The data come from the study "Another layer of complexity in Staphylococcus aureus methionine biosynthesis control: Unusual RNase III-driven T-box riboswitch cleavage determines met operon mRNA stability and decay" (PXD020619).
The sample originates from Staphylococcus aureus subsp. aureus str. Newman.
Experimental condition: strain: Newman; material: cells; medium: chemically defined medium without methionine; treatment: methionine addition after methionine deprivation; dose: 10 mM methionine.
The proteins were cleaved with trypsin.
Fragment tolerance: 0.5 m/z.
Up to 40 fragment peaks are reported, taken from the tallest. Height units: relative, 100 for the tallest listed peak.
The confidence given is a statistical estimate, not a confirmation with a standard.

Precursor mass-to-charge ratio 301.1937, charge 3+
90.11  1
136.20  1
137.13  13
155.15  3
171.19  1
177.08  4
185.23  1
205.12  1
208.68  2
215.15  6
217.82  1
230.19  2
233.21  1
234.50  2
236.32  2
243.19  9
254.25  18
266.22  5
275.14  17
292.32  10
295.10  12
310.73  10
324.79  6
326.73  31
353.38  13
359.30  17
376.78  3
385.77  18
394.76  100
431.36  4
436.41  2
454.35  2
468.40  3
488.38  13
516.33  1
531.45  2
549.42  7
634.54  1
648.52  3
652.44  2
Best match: IK[+8.0142]PSDVVK[+8.0142]
Match confidence: very high, 99%
Other possibilities: none close
Mods: a heavy SILAC label on K2 and a heavy SILAC label on K8
Error: -2.5 ppm
Backbone bonds with an ion: 6 of 7
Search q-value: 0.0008
Protein match: Glutamyl-tRNA(Gln) amidotransferase subunit A (gatA, A6QIC8)
Protein positions: 20-27
Observed mass: 900.559 Da
Peak assignments: 137.13 (y1-H2O), 155.15 (y1), 236.32 (y2-H2O), 254.25 (y2), 266.22 (b5-H2O^2), 275.14 (b5^2), 324.79 (b6^2), 326.73 (y6^2), 353.38 (y3), 385.77 (y7-H2O^2), 394.76 (y7^2), 468.40 (y4), 549.42 (b5), 648.52 (b6), 652.44 (y6)